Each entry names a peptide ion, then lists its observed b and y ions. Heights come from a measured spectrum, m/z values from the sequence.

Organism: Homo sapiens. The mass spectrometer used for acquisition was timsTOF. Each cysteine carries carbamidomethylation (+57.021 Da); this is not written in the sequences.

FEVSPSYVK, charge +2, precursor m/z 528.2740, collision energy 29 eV
{277.118, 1.000}[b_2] {376.187, 0.124}[b_3] {409.245, 0.060}[y_3] {496.277, 0.272}[y_4] {593.329, 0.709}[y_5] {647.304, 0.452}[b_6]
{680.361, 0.585}[y_6] {779.430, 0.986}[y_7] {810.367, 0.046}[b_7] {908.472, 0.576}[y_8]

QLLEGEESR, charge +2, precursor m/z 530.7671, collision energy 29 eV
{262.151, 1.000}[y_2] {391.194, 0.098}[y_3] {577.258, 0.784}[y_5] {706.300, 0.294}[y_6] {819.384, 0.912}[y_7] {932.468, 0.882}[y_8]

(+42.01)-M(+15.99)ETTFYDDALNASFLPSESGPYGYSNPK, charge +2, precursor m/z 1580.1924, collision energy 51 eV
{244.166, 0.210}[y_2] {358.208, 0.437}[y_3] {445.241, 0.210}[y_4] {521.191, 0.365}[b_4] {608.304, 0.344}[y_5] {665.325, 0.693}[y_6]
{668.260, 0.168}[b_5] {828.389, 0.240}[y_7] {831.323, 0.714}[b_6] {925.441, 0.202}[y_8] {946.350, 0.193}[b_7] {982.463, 0.647}[y_9]
{1061.377, 0.273}[b_8] {1069.495, 0.521}[y_10] {1132.414, 0.437}[b_9] {1198.537, 0.311}[y_11] {1245.498, 0.323}[b_10] {1285.570, 0.315}[y_12]
{1359.541, 0.050}[b_11] {1382.622, 1.000}[y_13] {1430.578, 0.412}[b_12] {1495.706, 0.454}[y_14] {1517.610, 0.256}[b_13] {1642.775, 0.151}[y_15]
{1664.678, 0.420}[b_14]

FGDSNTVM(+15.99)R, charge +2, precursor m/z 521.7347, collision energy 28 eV
{320.124, 0.864}[b_3] {322.154, 0.873}[y_2] {407.156, 1.000}[b_4] {421.223, 0.446}[y_3] {522.270, 0.509}[y_4] {636.313, 0.582}[y_5]
{723.345, 0.455}[y_6] {838.372, 0.809}[y_7] {895.394, 0.563}[y_8]

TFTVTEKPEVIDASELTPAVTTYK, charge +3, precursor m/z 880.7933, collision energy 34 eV
{249.123, 0.044}[b_2] {310.176, 0.027}[y_2] {350.171, 0.040}[b_3] {390.219, 0.108}[y_7++] {404.216, 0.015}[b_7++] {411.224, 0.029}[y_3]
{440.742, 0.072}[y_8++] {449.239, 0.053}[b_4] {497.284, 0.021}[y_9++] {512.271, 0.158}[y_4] {517.264, 0.014}[b_9++] {550.287, 0.058}[b_5]
{561.806, 0.039}[y_10++] {566.798, 0.080}[b_10++] {605.322, 0.046}[y_11++] {611.340, 0.052}[y_5] {623.340, 0.038}[b_11++] {640.840, 0.028}[y_12++]
{679.330, 0.100}[b_6] {680.853, 0.200}[b_12++] {682.377, 0.029}[y_6] {698.354, 0.024}[y_13++] {716.372, 0.240}[b_13++] {754.896, 0.030}[y_14++]
{759.888, 0.145}[b_14++] {779.430, 1.000}[y_7] {804.430, 0.013}[y_15++] {807.425, 0.061}[b_7] {824.409, 0.209}[b_15++] {868.951, 0.045}[y_16++]
{880.477, 0.731}[y_8] {880.951, 0.227}[b_16++] {904.477, 0.044}[b_8] {917.478, 0.034}[y_17++] {931.475, 0.261}[b_17++] {980.002, 0.015}[b_18++]
{981.525, 0.024}[y_18++] {993.562, 0.567}[y_9] {1015.520, 0.010}[b_19++] {1033.520, 0.048}[b_9] {1046.046, 0.060}[y_19++] {1065.054, 0.051}[b_20++]
{1096.570, 0.070}[y_20++] {1115.578, 0.019}[b_21++] {1122.604, 0.126}[y_10] {1132.589, 0.119}[b_10] {1146.104, 0.050}[y_21++] {1166.102, 0.017}[b_22++]
{1196.628, 0.077}[y_22++] {1209.636, 0.143}[y_11] {1245.672, 0.047}[b_11] {1247.634, 0.007}[b_23++] {1270.162, 0.008}[y_23++] {1280.673, 0.032}[y_12]
{1360.699, 0.030}[b_12] {1395.700, 0.025}[y_13] {1431.737, 0.049}[b_13] {1508.784, 0.009}[y_14] {1518.769, 0.025}[b_14] {1647.811, 0.014}[b_15]

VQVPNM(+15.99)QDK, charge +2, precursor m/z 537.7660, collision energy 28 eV
{228.134, 0.423}[b_2] {327.203, 0.414}[b_3] {537.234, 0.117}[y_4] {538.298, 0.446}[b_5] {651.277, 0.045}[y_5] {685.334, 0.459}[b_6]
{748.329, 1.000}[y_6] {847.398, 0.297}[y_7]

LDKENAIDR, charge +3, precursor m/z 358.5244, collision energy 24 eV
{290.146, 0.490}[y_2] {403.230, 1.000}[y_3] {423.227, 0.815}[y_7++] {474.267, 0.452}[y_4] {480.741, 0.923}[y_8++] {486.256, 0.688}[b_4]
{588.310, 0.312}[y_5] {600.299, 0.401}[b_5] {671.336, 0.854}[b_6] {717.353, 0.790}[y_6] {845.448, 0.650}[y_7]

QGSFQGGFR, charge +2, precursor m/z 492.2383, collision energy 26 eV
{322.187, 0.116}[y_2] {379.209, 0.187}[y_3] {420.188, 0.227}[b_4] {436.230, 1.000}[y_4] {564.289, 0.625}[y_5] {711.357, 0.266}[y_6]
{798.389, 0.906}[y_7] {809.358, 0.120}[b_8] {855.411, 0.465}[y_8]

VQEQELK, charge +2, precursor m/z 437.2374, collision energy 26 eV
{357.177, 0.775}[b_3] {389.239, 0.418}[y_3] {485.235, 0.469}[b_4] {517.298, 0.342}[y_4] {614.278, 0.357}[b_5] {646.341, 1.000}[y_5]
{774.399, 0.347}[y_6]